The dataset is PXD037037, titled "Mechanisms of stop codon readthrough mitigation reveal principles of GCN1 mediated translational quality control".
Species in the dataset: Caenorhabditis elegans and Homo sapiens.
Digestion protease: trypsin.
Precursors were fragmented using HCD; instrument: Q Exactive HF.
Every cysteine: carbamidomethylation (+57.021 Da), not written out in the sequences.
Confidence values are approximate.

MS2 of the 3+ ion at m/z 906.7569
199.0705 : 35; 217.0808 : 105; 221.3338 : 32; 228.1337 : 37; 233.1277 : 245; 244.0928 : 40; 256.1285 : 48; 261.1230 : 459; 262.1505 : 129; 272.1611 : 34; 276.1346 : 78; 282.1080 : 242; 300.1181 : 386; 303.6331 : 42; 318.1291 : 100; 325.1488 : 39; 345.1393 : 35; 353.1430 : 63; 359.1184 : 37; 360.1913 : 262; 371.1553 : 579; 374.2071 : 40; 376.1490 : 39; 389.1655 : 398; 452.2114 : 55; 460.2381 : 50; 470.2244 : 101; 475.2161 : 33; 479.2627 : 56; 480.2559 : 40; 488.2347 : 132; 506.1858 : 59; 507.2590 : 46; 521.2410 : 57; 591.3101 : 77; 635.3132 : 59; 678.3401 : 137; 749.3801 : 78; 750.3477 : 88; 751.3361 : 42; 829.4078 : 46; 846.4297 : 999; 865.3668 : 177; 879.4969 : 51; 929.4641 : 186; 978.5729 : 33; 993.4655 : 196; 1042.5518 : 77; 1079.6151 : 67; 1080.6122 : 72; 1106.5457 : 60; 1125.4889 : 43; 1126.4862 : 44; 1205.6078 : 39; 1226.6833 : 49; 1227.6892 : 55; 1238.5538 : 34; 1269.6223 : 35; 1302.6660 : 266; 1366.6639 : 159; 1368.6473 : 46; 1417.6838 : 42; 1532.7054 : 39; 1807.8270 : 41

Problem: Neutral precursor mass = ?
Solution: Taking the proton mass 1.00728 off the m/z and then multiplying by 3 gives 2717.249 Da.

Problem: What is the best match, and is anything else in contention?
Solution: DTTAVPYVFQDDPYLM(ox)PASSLESR - secure, 99%

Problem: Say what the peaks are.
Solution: 199.0705: b(2)-H2O, 217.0808: b(2), 233.1277: int. PY-CO, 244.0928: int. QD, 256.1285: int. PAS, 261.1230: int. PY, 262.1505: y(2), 272.1611: int. TAV, 276.1346: int. FQ, 300.1181: b(3)-H2O, 318.1291: b(3), 359.1184: int. QDD, 360.1913: int. VPY, 371.1553: b(4)-H2O, 374.2071: int. PYL, 376.1490: int. DPY, 389.1655: b(4), 460.2381: a(5), 470.2244: b(5)-H2O, 488.2347: b(5), 506.1858: int. FQDD, 507.2590: int. PYVF, 521.2410: int. PYLM(ox), 591.3101: y(5), 635.3132: y(11)^2+, 678.3401: y(6), 749.3801: y(7), 750.3477: int. PYVFQD, 829.4078: b(8)-H2O, 846.4297: y(8), 929.4641: y(9)-CH4SO, 993.4655: y(9), 1042.5518: y(10)-CH4SO, 1106.5457: y(10), 1205.6078: y(11)-CH4SO, 1269.6223: y(11), 1302.6660: y(12)-CH4SO, 1366.6639: y(12)

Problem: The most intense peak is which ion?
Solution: m/z 846.4297 is identified as y(8), representing the last 8 residues (PASSLESR), charge 1+.

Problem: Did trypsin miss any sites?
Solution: There are none.